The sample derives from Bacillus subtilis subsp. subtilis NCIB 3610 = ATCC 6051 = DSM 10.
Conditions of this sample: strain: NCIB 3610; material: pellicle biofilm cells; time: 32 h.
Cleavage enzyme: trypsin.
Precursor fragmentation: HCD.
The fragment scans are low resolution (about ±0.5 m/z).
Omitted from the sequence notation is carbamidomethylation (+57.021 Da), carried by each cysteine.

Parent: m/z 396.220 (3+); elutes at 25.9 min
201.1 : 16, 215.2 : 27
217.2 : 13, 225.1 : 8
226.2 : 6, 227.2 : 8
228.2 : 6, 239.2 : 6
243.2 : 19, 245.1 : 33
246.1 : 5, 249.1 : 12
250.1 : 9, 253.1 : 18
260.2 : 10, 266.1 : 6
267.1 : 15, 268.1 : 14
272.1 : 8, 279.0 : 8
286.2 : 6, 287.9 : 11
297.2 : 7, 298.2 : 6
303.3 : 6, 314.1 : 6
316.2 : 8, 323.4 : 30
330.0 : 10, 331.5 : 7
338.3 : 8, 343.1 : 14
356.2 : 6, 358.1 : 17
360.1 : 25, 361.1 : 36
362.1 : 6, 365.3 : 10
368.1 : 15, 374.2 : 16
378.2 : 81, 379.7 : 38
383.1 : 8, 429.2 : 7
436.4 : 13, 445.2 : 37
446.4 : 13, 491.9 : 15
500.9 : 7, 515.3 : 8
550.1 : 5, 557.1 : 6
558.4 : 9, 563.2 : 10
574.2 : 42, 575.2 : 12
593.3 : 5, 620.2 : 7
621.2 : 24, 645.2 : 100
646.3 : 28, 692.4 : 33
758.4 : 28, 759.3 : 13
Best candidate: ADELIAEAAKR - very high, 99%
Matched intensity: 39%; Bonds covered: 8 of 10; Species: Bacillus subtilis; Order not fixed by the main ion series: A9-R11
Assignments:
201.1 : 16 none, 215.2 : 27 none
217.2 : 13 none, 225.1 : 8 none
226.2 : 6 none, 227.2 : 8 none
228.2 : 6 none, 239.2 : 6 none
243.2 : 19 none, 245.1 : 33 none
246.1 : 5 none, 249.1 : 12 none
250.1 : 9 none, 253.1 : 18 none
260.2 : 10 none, 266.1 : 6 none
267.1 : 15 none, 268.1 : 14 none
272.1 : 8 none, 279.0 : 8 none
286.2 : 6 none, 287.9 : 11 y5^2 or a3
297.2 : 7 none, 298.2 : 6 none
303.3 : 6 none, 314.1 : 6 none
316.2 : 8 b3, 323.4 : 30 y6^2
330.0 : 10 none, 331.5 : 7 none
338.3 : 8 none, 343.1 : 14 none
356.2 : 6 y3-18, 358.1 : 17 none
360.1 : 25 none, 361.1 : 36 none
362.1 : 6 none, 365.3 : 10 none
368.1 : 15 none, 374.2 : 16 y3
378.2 : 81 none, 379.7 : 38 y7^2
383.1 : 8 none, 429.2 : 7 b4
436.4 : 13 y8^2, 445.2 : 37 y4
446.4 : 13 none, 491.9 : 15 none
500.9 : 7 y9^2, 515.3 : 8 none
550.1 : 5 none, 557.1 : 6 none
558.4 : 9 y10^2, 563.2 : 10 none
574.2 : 42 y5, 575.2 : 12 y5 iso1
593.3 : 5 none, 620.2 : 7 none
621.2 : 24 none, 645.2 : 100 y6
646.3 : 28 y6 iso1, 692.4 : 33 none
758.4 : 28 y7, 759.3 : 13 y7 iso1